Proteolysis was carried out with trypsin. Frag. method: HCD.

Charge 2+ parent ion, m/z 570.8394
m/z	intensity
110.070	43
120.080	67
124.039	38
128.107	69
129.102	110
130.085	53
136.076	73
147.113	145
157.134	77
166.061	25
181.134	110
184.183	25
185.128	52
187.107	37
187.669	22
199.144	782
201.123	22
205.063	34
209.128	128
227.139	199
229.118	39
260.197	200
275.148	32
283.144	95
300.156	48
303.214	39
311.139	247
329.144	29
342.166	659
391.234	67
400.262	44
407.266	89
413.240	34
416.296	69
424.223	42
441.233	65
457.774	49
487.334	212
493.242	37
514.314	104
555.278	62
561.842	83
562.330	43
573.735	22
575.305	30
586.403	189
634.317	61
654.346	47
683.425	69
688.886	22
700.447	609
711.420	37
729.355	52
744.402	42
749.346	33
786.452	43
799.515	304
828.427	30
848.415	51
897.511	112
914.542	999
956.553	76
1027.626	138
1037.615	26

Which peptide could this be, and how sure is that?
* (+42.01)-ALDVNVALRK (confident, 99%)

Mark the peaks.
- y8, 914.542
- a2, 199.144
- b3, 342.166
- y6, 700.447
- y7, 799.515
- y4, 487.334
- b2, 227.139
- y5, 586.403
- y1, 147.113
- y9, 1027.626
- b2-H2O, 209.128
- y8-NH3, 897.511
- y1-H2O, 129.102
- y9²⁺, 514.314
- int(AL-CO), 157.134
- y3, 416.296
- y6-NH3, 683.425
- b4, 441.233
- b5, 555.278
- y1-NH3, 130.085
- int(AL), 185.128
- y8²⁺, 457.774
- b6, 654.346
- y7²⁺, 400.262
- prec-NH3²⁺, 562.330
- int(LD), 229.118
- y2, 303.214
- a4, 413.240
- int(DVN), 329.144
- int(LD-CO), 201.123

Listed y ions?
y1, y2, y3, y4, y5, y6, y7, y8 and y9.